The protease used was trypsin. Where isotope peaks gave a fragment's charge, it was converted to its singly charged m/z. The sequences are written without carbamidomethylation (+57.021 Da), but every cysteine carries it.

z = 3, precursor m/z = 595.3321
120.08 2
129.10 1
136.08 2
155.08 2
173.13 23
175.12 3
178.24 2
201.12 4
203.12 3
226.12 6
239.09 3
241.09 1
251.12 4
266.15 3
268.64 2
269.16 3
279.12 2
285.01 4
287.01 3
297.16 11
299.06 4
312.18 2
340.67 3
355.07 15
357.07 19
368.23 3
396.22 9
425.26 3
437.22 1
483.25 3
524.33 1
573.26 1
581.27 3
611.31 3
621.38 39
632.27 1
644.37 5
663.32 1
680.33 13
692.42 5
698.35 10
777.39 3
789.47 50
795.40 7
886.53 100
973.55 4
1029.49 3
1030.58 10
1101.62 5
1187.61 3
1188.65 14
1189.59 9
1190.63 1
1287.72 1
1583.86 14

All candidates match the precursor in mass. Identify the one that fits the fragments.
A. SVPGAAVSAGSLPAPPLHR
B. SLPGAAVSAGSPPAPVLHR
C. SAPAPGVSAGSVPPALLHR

Choose B, SLPGAAVSAGSPPAPVLHR. Counting the matched b and y ions gives 4 for A, 15 for B and 4 for C.

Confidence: near certain
Fragment assignments: 886.53 y8, 789.47 y7, 621.38 y5, 173.13 a2, 1188.65 y12, 1583.86 y17, 297.16 internal PGAA, 1030.58 y10, 396.22 internal PGAAV, 226.12 internal PGA, 692.42 y6, 1101.62 y11, 201.12 b2, 973.55 y9, 175.12 y1, 483.25 internal PGAAVS, 266.15 internal PPA, 425.26 y3, 155.08 internal PG, 312.18 y2, 1287.72 y13, 524.33 y4